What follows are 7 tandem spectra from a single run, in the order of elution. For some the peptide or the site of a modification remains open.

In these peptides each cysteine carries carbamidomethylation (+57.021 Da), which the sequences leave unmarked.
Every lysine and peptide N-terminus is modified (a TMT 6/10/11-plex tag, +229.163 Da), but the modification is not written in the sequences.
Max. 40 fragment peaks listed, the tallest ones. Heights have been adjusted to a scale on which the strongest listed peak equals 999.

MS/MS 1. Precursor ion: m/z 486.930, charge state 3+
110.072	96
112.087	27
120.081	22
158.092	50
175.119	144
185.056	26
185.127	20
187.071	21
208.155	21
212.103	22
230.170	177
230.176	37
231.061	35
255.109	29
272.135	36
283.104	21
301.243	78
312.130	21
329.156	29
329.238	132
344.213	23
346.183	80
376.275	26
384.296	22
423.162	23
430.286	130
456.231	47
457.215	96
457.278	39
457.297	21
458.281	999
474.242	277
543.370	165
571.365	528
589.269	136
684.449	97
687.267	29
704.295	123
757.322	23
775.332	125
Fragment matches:
y1 +R 175.119
y3 +GN 346.183
y4 +Q 474.242
y5 +D 589.269
y6 +N[+0.9840] 704.295
y7 +A 775.332
b1 +V 329.238
b2 +E 458.281
b3 +I 571.365
b4 +I 684.449
y1-NH3 158.092
y2-NH3 272.135
y3-NH3 329.156
y4-H2O 456.231
y4-NH3 457.215
y6-NH3 687.267
y7-H2O 757.322
a1 301.243
a2 430.286
a3 543.370
int(IA) 185.127
int(AN[+0.9840]) 187.071
int(N[+0.9840]D) 231.061
R-NH3 immonium 112.087
whole tag 230.170
Rank 1: VEIIAN[+0.9840]DQGNR
Probability correct: 90%

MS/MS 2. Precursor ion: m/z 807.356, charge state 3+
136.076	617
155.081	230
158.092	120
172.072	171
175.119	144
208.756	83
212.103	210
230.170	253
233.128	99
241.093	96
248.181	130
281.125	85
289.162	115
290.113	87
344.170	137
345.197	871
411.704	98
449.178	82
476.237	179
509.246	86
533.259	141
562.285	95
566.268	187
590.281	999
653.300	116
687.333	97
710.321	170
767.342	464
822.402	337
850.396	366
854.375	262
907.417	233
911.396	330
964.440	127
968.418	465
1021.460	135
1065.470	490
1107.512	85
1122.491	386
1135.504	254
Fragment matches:
y1 +R 175.119
y3 +GG 289.162
y5 +GY 509.246
y6 +G 566.268
y7 +S 653.300
y8 +G 710.321
y9 +G 767.342
y10 +S 854.375
y11 +G 911.396
y12 +G 968.418
y13 +P 1065.470
y14 +G 1122.491
b1 +N[+0.9840] 345.197
b2 +M 476.237
b3 +G 533.259
b4 +G 590.281
b5 +P 687.333
b6 +Y 850.396
b7 +G 907.417
b8 +G 964.440
b9 +G 1021.460
b10 +N 1135.504
y1-NH3 158.092
a4 562.285
a6 822.402
a10 1107.512
int(GP) 155.081
int(GN) 172.072
int(GGP) 212.103
Y immonium 136.076
whole tag 230.170
Rank 1: N[+0.9840]MGGPYGGGNYGPGGSGGSGGYGGR
Probability correct: 99%

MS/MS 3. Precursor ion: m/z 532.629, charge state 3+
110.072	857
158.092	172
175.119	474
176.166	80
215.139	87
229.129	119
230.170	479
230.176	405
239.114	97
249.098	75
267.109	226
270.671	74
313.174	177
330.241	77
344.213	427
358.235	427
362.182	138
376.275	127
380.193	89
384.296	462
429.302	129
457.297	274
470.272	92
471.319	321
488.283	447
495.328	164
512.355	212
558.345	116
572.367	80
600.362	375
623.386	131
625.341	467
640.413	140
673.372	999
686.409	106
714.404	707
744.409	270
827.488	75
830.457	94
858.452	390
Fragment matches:
y1 +R 175.119
y4 +ELA 488.283
y5 +H 625.341
y5++ 313.174
b1 +N 344.213
b2 +L 457.297
b3 +T 558.345
b4 +D 673.372
b5 +A 744.409
b6 +N 858.452
y1-NH3 158.092
y2-NH3 229.129
y4-H2O 470.272
a2 429.302
a6 830.457
int(LT) 215.139
int(HE-CO) 239.114
int(HE-H2O) 249.098
int(HE) 267.109
int(IHE-H2O) 362.182
int(IHE) 380.193
H immonium 110.072
whole tag 230.170
Rank 1: NLTDANIHELAR
Probability correct: 99%

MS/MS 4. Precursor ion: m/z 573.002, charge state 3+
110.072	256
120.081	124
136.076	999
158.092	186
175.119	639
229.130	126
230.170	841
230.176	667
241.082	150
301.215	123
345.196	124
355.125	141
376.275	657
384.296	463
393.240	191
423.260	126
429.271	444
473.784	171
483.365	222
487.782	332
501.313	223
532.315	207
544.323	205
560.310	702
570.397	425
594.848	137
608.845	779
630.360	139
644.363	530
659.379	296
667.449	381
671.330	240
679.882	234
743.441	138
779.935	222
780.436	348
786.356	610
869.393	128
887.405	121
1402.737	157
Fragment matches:
y1 +R 175.119
y5 501.313
y6 +Q[+0.9840] 630.360
y7 +L 743.441
b3++ +KEE 423.260
b4++ +E 487.782
b5++ +L 544.323
b6++ +Q[+0.9840] 608.845
b7++ +A 644.363
b8++ +A 679.882
y1-NH3 158.092
y2-NH3 229.130
whole tag 230.170
Rank 1: KEEELQ[+0.9840]AALAR
Probability correct: 99%

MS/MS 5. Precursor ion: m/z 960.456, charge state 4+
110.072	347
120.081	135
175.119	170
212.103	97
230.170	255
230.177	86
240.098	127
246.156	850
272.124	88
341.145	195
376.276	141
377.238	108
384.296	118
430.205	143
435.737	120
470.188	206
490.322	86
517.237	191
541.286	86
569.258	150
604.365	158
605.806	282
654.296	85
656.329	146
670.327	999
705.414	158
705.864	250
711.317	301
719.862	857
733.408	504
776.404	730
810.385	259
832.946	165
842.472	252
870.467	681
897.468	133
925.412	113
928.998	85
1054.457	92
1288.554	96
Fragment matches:
y1 +R 175.119
y2 +A 246.156
y4 +S[-18.0106]D 430.205
y5 +S 517.237
y6 +H 654.296
y7 +G 711.317
y8 +V 810.385
y9 +D 925.412
y10 +E 1054.457
y12 +SF 1288.554
b1 +F 377.238
b2 +L 490.322
b3 +N 604.365
b4 +E 733.408
b5 +H 870.467
b5++ 435.737
b8++ +PGG 541.286
b9++ +E 605.806
b10++ +E 670.327
b11++ +V 719.862
b12++ +L 776.404
b13++ +L 832.946
b14++ +E 897.468
a4 705.414
a5 842.472
int(PGG) 212.103
int(GVD) 272.124
int(PGGE) 341.145
int(PGGEE) 470.188
int(PGGEEV) 569.258
H immonium 110.072
F immonium 120.081
whole tag 230.170
Rank 1: FLNEHPGGEEVLLEQAGVDASESFEDVGHSS[-18.0106]DAR
Probability correct: 55%
Could also be: FLNEHPGGEEVLLEQAGVDASESFEDVGHSSD[-18.0106]AR (25%); FLNEHPGGEEVLLEQAGVDASESFEDVGHS[-18.0106]SDAR (5%)

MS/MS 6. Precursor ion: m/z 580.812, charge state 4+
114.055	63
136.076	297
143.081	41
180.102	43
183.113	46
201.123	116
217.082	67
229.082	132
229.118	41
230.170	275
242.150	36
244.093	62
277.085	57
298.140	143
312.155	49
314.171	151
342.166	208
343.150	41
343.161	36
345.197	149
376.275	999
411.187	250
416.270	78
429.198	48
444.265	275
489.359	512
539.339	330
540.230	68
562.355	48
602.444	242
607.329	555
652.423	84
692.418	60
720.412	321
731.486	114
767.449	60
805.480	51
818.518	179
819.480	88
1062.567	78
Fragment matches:
y1 +K 376.275
y2 +Y 539.339
y3 +L 652.423
y4 +D 767.449
b1 +D 345.197
b2 +V 444.265
b3 +Y 607.329
b4 +I 720.412
b5 +V 819.480
b7 +QD 1062.567
a2 416.270
a4 692.418
int(DL-CO) 201.123
int(TD) 217.082
int(DL) 229.118
int(QD) 244.093
int(M[+15.9949]E) 277.085
int(VQD) 343.161
Y immonium 136.076
whole tag 230.170
Rank 1: DVYIVQDLM[+15.9949]ETDLYK isolated at M+1
Probability correct: 99%

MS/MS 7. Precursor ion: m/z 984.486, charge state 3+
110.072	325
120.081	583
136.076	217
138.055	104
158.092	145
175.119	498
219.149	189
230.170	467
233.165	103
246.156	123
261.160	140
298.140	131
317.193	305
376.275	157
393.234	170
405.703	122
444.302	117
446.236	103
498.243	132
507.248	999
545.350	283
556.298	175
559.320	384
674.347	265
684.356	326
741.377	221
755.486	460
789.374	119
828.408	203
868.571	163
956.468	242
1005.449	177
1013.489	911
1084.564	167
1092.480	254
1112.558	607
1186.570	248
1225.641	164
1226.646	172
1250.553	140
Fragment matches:
y1 +R 175.119
y2 +A 246.156
y3 +A 317.193
y4 +E 446.236
y5 +L 559.320
y6 +D 674.347
y7 +D 789.374
y9 +SE 1005.449
y10 +S 1092.480
y12 +SA 1250.553
b1 +Y 393.234
b2 +Y 556.298
b3 +Q 684.356
b4 +G 741.377
b5 +S 828.408
b6 +Q 956.468
b7 +G 1013.489
b8 +V 1112.558
b9 +I 1225.641
y1-NH3 158.092
a8 1084.564
int(IF-CO) 233.165
int(IF) 261.160
F immonium 120.081
Y immonium 136.076
whole tag 230.170
b9 isotope 1226.646
Rank 1: YYQGSQGVIFVLDSASSEDDLEAAR isolated at M+2
Probability correct: 99%

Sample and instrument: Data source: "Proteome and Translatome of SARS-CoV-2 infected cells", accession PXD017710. Sample source (organism): Homo sapiens. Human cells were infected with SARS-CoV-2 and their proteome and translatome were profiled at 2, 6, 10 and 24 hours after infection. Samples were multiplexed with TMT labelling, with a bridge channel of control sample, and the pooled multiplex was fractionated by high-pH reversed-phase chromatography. Sample conditions: run type: fraction series; material: cells; fraction: 3. Protein digestion was performed with trypsin. MS/MS on Q Exactive HF, fragmentation by HCD.